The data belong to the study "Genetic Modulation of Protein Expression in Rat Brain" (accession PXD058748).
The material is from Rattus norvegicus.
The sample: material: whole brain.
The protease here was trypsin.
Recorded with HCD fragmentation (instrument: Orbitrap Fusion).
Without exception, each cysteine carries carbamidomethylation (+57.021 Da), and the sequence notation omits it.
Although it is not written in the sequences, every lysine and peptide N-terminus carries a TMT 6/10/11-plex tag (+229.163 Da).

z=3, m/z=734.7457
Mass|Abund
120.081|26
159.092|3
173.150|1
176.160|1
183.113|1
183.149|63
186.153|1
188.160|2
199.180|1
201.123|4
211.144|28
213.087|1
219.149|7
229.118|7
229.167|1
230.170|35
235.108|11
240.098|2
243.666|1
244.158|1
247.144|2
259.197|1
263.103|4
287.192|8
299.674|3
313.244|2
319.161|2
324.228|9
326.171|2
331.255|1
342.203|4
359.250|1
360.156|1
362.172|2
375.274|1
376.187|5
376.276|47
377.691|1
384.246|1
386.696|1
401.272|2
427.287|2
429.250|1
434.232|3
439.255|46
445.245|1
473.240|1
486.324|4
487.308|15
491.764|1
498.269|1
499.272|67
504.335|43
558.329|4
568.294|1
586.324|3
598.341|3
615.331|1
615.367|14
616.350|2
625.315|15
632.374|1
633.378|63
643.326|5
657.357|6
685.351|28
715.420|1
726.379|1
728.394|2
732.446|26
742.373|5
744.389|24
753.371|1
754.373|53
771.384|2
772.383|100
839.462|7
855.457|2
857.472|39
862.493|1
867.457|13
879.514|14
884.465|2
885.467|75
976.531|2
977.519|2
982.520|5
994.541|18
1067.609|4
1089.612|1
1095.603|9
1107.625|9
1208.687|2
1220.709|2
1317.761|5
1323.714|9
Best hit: GPDWSIPILDFVEQK (confidence 0.99)
Molecular formula: C98[13C]8H162N20[15N]2O28
Monoisotopic mass: 2201.2138 Da
Explained intensity: 91%
Bond coverage: 14 of 14
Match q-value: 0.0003
Annotated peaks:
y1: 376.276
y2: 504.335
y3: 633.378
y4: 732.446
y5: 879.514
y6: 994.541
y7: 1107.625
y8: 1220.709
y9: 1317.761
b1: 287.192
b2: 384.246
b3: 499.272
b4: 685.351
b5: 772.383
b6: 885.467
b7: 982.520
b8: 1095.603
b9: 1208.687
b10: 1323.714
y1-NH3: 359.250
y2-H2O: 486.324
y2-NH3: 487.308
y2-NH3(2+): 244.158
y3-H2O: 615.367
y3-NH3: 616.350
y4-NH3: 715.420
y5-NH3: 862.493
y6-H2O: 976.531
y6-NH3: 977.519
y7-H2O: 1089.612
b5-H2O: 754.373
b6-H2O: 867.457
a1: 259.197
a4: 657.357
a5: 744.389
a6: 857.472
a8: 1067.609
int(SI-H2O): 183.113
int(IP-CO): 183.149
int(SI): 201.123
int(IP): 211.144
int(PD): 213.087
int(FV-CO): 219.149
int(LD): 229.118
int(DF-CO): 235.108
int(FV): 247.144
int(DF): 263.103
int(IPI): 324.228
int(ILD): 342.203
int(DFV): 362.172
int(LDF): 376.187
int(PILD): 439.255
int(PILDF): 586.324
imm(F): 120.081
imm(W): 159.092
intact tag: 230.170